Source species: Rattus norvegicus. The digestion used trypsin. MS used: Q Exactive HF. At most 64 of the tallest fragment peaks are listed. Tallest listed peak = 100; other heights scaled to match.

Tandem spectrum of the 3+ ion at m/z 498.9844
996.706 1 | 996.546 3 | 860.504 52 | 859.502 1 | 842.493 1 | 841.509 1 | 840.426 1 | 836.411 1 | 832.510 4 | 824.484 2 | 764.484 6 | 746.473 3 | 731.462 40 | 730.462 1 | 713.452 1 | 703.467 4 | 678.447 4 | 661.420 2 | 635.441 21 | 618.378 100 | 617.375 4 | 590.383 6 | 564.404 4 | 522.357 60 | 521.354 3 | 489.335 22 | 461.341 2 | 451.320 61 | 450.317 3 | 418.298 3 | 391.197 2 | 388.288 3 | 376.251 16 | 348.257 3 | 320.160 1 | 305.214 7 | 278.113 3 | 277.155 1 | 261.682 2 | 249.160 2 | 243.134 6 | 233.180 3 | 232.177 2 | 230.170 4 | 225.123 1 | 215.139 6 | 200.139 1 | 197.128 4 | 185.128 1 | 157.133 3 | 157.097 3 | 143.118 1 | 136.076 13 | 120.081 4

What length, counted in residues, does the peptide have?
8 residues in total.

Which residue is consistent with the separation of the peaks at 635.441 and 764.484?
The spacing of 129.043 matches glutamate (E), whose residue mass is 129.043.

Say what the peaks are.
y1 +K[+304.2071] at 451.320; y2 +A at 522.357; y2++ at 261.682; y3 +L at 635.441; y4 +E at 764.484; b1 +[+304.2071]-A at 376.251; b2 +I at 489.335; b3 +E at 618.378; b4 +I at 731.462; b5 +E at 860.504; y4-H2O at 746.473; b4-H2O at 713.452; b5-H2O at 842.493; a1 at 348.257; a2 at 461.341; a3 at 590.383; a4 at 703.467; a5 at 832.510; internal-LA-CO at 157.133; internal-LA at 185.128; internal-IE-CO at 215.139; internal-IE-H2O at 225.123; internal-IE at 243.134; intact tag at 305.214

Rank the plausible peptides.
[+304.2071]-AIEIELAK[+304.2071] (99%)

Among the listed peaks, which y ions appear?
y1, y2, y3 and y4.

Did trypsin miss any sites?
Missed cleavages: none.

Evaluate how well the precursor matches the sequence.
theoretical_mz=498.9844; error=0.0 ppm.